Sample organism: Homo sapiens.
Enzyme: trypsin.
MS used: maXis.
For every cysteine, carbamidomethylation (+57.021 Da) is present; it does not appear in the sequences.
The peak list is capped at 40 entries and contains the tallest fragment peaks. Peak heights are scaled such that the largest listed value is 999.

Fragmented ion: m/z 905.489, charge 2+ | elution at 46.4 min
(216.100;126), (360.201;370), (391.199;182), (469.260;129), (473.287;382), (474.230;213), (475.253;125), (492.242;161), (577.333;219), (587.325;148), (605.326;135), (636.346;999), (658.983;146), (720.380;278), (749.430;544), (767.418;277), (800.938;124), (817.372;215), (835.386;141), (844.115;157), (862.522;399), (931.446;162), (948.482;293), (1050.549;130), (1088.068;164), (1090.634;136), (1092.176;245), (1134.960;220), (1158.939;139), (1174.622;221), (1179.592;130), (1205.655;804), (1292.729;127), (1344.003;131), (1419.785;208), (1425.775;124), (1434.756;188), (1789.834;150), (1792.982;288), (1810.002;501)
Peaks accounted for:
| m/z | ion |
|---|---|
| 360.20 | y3 +NAR |
| 473.29 | y4 +I |
| 636.35 | y5 +Y |
| 749.43 | y6 +L |
| 862.52 | y7 +L |
| 1090.63 | y9 +DL |
| 1205.66 | y10 +D |
| 1419.79 | y12 +TL |
| 767.42 | y13^2 +N |
| 391.20 | b3 +LYN |
| 492.24 | b4 +T |
| 605.33 | b5 +L |
| 835.39 | b7 +DD |
| 948.48 | b8 +L |
| 1174.62 | b10 +LL |
| 474.23 | b4-H2O |
| 587.33 | b5-H2O |
| 817.37 | b7-H2O |
| 931.45 | b8-NH3 |
| 577.33 | a5 |
| 216.10 | int. NT |
Putative peptide: LYNTLDDLLLYINAR, 99%
Mods: none
Elemental formula: C83H132N20O25
Backbone bonds with an ion: 11 of 14
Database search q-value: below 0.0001
Taxon: Homo sapiens